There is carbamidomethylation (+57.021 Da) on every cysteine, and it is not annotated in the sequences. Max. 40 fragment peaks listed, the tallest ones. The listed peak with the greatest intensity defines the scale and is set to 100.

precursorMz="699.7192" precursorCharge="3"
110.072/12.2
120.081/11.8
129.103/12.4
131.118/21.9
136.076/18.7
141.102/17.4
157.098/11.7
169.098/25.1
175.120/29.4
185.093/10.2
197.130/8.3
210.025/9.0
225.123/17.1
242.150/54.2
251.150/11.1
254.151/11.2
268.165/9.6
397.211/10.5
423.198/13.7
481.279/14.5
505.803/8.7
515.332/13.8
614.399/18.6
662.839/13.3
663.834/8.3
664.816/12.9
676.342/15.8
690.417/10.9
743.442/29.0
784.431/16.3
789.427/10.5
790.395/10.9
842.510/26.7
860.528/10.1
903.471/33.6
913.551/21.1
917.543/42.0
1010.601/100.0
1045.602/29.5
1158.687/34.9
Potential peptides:
  IGN(+0.98)HPGVLNPSPAVEVLQVR - 99%
Elemental formula: C93H153N27O28 | Theoretical neutral mass: 2096.1378 Da | Share of listed intensity explained: 57% | Cleavages seen: 11 of 19 | Organism: Homo sapiens | Neutral mass: 2096.136 Da | Order not fixed by the main ion series: I1-H4, P5-V7, P10-S11, L17-V19
Explained peaks:
- 110.072: H immonium
- 129.103: int(GV-28)
- 141.102: int(PA-28)
- 157.098: int(GV)
- 169.098: int(PA)
- 175.120: y1
- 185.093: int(PS)
- 254.151: int(PGV)
- 268.165: int(PAV)
- 397.211: int(PAVE)
- 423.198: b4
- 481.279: int(PGVLN)
- 505.803: y9(2+)
- 515.332: y4
- 614.399: y5
- 676.342: b7
- 743.442: y6
- 789.427: b8
- 842.510: y7
- 903.471: b9
- 913.551: y8
- 1010.601: y9
Likely interfering peptide: IQLQGGITSITLR, 2+, precursor 700.42. Ions: b2 242.150, y6 690.417, y8 860.528, y9 917.543, y10 1045.602, y11 1158.687

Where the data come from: Taxonomy: Homo sapiens. Conditions of this sample: material: ejaculated spermatozoa. Proteins were cut into peptides with trypsin. Fragmentation was done with HCD.